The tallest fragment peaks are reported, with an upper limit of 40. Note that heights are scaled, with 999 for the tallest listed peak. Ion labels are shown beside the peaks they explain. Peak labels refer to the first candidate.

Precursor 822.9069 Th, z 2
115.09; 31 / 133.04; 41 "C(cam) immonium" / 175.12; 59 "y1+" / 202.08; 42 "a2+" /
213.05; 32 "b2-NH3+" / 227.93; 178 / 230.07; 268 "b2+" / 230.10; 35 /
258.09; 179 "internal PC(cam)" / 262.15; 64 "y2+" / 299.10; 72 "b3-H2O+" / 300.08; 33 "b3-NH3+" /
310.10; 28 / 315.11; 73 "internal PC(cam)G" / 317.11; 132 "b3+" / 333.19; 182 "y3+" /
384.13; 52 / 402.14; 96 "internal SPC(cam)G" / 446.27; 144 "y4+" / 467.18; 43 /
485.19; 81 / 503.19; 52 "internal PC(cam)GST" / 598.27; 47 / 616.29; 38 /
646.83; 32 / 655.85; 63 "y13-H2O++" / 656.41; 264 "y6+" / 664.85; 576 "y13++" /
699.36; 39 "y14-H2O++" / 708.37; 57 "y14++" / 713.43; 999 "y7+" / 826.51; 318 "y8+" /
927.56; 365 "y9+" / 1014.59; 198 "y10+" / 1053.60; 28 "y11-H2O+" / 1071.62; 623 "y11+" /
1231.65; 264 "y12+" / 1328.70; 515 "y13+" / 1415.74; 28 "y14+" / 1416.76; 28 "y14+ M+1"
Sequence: NDSPC(cam)GSTIGPILASR [near certain, 99%]
Modified residues: carbamidomethylation on C5; Theoretical neutral mass: 1643.7937 Da; Intensity explained: 91%; Cleavages seen: 13 of 15; Protein: Aspartyl aminopeptidase (Dnpep, A0AAX6QLM2); Residues: 447-462; Species: Heterocephalus glaber; Residues the ladder does not order: N1-D2, P11-I12

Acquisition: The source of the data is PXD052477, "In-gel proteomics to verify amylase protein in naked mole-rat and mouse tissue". The study covers Mus musculus and Heterocephalus glaber. Experimental condition: extract: in-gel tryptic digest. Digestion was done with trypsin. Measured on Orbitrap Exploris 480 (HCD).